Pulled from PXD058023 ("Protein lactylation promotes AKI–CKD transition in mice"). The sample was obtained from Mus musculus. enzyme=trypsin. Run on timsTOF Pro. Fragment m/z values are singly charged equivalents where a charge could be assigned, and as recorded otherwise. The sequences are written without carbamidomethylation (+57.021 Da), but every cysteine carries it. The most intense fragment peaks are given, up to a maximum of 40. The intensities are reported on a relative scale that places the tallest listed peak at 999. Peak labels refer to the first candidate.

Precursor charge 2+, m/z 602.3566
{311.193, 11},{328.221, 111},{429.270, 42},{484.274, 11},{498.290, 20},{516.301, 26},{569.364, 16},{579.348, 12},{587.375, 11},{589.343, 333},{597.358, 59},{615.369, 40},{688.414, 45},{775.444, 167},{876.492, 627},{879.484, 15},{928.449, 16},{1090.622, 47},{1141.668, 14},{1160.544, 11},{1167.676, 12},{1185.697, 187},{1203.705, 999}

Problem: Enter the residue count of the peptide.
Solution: Peptide length = 10 residues.

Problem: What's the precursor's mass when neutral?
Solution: M = (m/z − 1.00728) × 2 = 1202.699 Da.

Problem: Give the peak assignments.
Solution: 589.343 y5 | 688.414 y6 +V | 775.444 y7 +S | 876.492 y8 +T | 1090.622 y9 +K[hydroxyisobutyryl] | 328.221 b2 +LK[hydroxyisobutyryl] | 429.270 b3 +T | 516.301 b4 +S | 615.369 b5 +V | 311.193 b2-NH3 | 498.290 b4-H2O | 597.358 b5-H2O | 587.375 a5 | 1203.705 parent

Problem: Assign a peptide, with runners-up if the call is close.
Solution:
  LK[hydroxyisobutyryl]TSVPFLGR (probable, 90%)

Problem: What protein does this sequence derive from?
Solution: Sarcosine dehydrogenase, mitochondrial (Sardh, Q99LB7), residues 802 to 811.

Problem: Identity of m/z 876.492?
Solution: m/z 876.492, ion y8, the last 8 residues (TSVPFLGR), charge 1+.

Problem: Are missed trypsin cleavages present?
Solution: The peptide contains none.